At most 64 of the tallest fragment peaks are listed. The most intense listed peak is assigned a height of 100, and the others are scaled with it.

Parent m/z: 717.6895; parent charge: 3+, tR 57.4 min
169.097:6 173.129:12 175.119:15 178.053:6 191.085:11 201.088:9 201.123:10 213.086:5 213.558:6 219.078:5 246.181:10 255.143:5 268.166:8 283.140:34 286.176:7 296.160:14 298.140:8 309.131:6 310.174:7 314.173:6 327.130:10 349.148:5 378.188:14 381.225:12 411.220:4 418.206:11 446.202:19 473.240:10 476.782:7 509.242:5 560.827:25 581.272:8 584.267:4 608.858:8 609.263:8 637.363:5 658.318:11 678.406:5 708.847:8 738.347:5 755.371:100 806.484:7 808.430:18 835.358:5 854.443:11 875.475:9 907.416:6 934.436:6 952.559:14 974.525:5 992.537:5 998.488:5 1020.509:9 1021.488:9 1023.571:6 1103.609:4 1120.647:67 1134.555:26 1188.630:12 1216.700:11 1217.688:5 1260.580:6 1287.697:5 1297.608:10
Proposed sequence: LSVSIHGNPDNYVPGQYYK
Probability correct: 99%
Modifications: none | Elemental formula: C98H143N25O30 | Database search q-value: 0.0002 | Source protein: Reelin (DPMN_004902, A0A9D4RW06) | Residues: 50-68 | Organism: Dreissena polymorpha | Precursor neutral mass: 2150.047 Da
What each peak is:
173.129 a2
201.123 b2
283.140 internal-PGQ
309.131 internal-HGN
310.174 y2
327.130 internal-NPD
349.148 internal-GQY
378.188 y6²⁺
446.202 internal-PGQY
473.240 y3
584.267 y4-NH3
609.263 internal-PGQYY
637.363 b6
658.318 y5
738.347 y6-NH3
755.371 y6
808.430 b8
854.443 y7
1020.509 b10
1134.555 b11
1297.608 b12

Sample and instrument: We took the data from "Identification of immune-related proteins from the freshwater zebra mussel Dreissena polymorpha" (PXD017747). Species: Dreissena polymorpha. Enzymatic digestion was performed using trypsin. Instrument of acquisition: Q Exactive HF.